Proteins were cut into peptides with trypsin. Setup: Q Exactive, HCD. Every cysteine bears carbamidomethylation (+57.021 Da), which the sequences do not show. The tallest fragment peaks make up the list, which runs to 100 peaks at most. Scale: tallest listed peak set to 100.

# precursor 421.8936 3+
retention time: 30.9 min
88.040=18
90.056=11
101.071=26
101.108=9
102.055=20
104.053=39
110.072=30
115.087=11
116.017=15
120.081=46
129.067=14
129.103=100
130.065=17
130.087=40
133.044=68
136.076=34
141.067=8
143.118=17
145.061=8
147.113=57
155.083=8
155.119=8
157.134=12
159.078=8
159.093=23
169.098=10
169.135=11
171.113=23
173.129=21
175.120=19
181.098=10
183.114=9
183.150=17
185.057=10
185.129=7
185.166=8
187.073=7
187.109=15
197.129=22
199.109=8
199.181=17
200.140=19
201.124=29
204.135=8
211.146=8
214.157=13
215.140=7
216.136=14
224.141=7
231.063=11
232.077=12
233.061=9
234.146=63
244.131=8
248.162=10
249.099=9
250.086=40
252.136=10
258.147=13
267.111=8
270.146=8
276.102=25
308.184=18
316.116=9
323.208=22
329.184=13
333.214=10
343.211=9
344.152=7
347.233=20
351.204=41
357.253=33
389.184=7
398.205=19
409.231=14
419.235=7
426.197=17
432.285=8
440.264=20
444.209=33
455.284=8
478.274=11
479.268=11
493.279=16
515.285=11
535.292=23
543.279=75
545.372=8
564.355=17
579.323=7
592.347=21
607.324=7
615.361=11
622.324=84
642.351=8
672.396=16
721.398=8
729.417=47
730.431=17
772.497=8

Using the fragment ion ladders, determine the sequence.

In neutral form, the 3+ precursor at m/z 421.8936 has a mass of 1262.659 Da.

Here is the y series, read from the C-terminus and starting from water plus a proton (19.018):
y1 147.113: +128.095 = K
y2 234.146: +87.033 = S
y3 347.233: +113.087 = L/I
y4 478.274: +131.041 = M
y5 535.292: +57.018 = G
y6 622.324: +87.032 = S
y7 721.398: +99.074 = V
Intact peptide (MH+) less the final y ion: 542.27 = a gap that this step does not resolve

b-ion ladder, read starting at the N-terminus, from a single proton (1.007):
b2 200.140: +199.133 = a gap that could be A + K
b3 329.184: +129.044 = E
b4 444.209: +115.025 = D
b5 543.279: +99.070 = V
b6 642.351: +99.072 = V

These steps get as far as {199.133}EDVVSGMLSK, leaving the gaps open. Each L may be isoleucine.

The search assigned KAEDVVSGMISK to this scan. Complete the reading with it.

199.133: KA, 199.132 by calculation
Its calculated mass is 1262.654 Da, and the precursor gives 1262.659.

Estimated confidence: confident, 99%
Assignments:
88.04,D immonium
101.11,a1
102.06,E immonium
104.05,M immonium
129.10,y1-H2O
130.09,y1-NH3
147.11,y1
183.11,b2-NH3
200.14,b2
216.14,y2-H2O
234.15,y2
244.13,internal VSG
276.10,internal SGM
316.12,internal AED
329.18,b3
347.23,y3
389.18,internal SGMI
426.20,b4-H2O
444.21,b4
478.27,y4
515.29,a5
535.29,y5
543.28,b5
622.32,y6
642.35,b6
721.40,y7